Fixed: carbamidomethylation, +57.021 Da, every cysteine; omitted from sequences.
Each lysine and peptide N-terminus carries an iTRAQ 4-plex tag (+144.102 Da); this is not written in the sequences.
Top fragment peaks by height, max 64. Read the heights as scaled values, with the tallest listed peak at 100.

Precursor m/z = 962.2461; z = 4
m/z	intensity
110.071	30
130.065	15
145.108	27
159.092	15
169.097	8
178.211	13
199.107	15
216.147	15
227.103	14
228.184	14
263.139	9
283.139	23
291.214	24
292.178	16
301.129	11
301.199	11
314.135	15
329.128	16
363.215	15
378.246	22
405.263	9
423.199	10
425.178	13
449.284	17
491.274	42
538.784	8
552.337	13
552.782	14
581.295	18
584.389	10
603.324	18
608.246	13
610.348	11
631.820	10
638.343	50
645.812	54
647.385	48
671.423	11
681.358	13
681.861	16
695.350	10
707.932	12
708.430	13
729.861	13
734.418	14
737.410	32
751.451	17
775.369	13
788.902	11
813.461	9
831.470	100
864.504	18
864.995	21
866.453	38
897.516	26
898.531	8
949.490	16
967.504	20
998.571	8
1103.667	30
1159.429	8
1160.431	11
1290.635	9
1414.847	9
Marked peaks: 110.07 (immonium H), 145.11 (cleaved tag), 159.09 (immonium W), 169.10 (int(PA)), 199.11 (int(TP)), 216.15 (b1), 227.10 (int(PE)), 283.14 (int(PAN)), 291.21 (y1), 301.13 (int(NW)), 314.14 (int(PES)), 329.13 (int(CPA)), 363.22 (b2), 378.25 (y2), 423.20 (int(HGEV)), 425.18 (int(ETHG)), 449.28 (y3), 491.27 (b3), 552.34 (y8++), 552.78 (b8++), 581.30 (b9++), 584.39 (int(PTIK)), 610.35 (y15+++), 638.34 (b4), 645.81 (b10++), 647.39 (y5), 695.35 (b11++), 707.93 (y11++), 708.43 (y11++ 13C), 734.42 (y6), 737.41 (b5), 751.45 (y12++), 775.37 (b12++), 813.46 (y7-H2O), 831.47 (y7), 866.45 (b6), 949.49 (b7-H2O), 967.50 (b7), 1103.67 (y8), 1290.64 (b10), 1414.85 (y11)
What it could be:
- AFQFVETHGEVCPANWTPESPTIKPSPTASK (high)
PTMs: only the fixed ones | Calculated monoisotopic mass: 3844.9460 Da | Precursor mass error: +2.4 ppm | Intensity explained: 75% | Cleavages seen: 22 of 30 | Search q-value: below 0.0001 | Residues whose order the peaks leave open: P13-W16, T17-E19, P21-I23, P27-T28

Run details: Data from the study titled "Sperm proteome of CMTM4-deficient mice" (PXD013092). The sample material stems from Mus musculus. Recorded for this sample: material: sperm; itraq mix: Cmtm4 knockout and wild type. enzyme=trypsin. The data come from Q Exactive.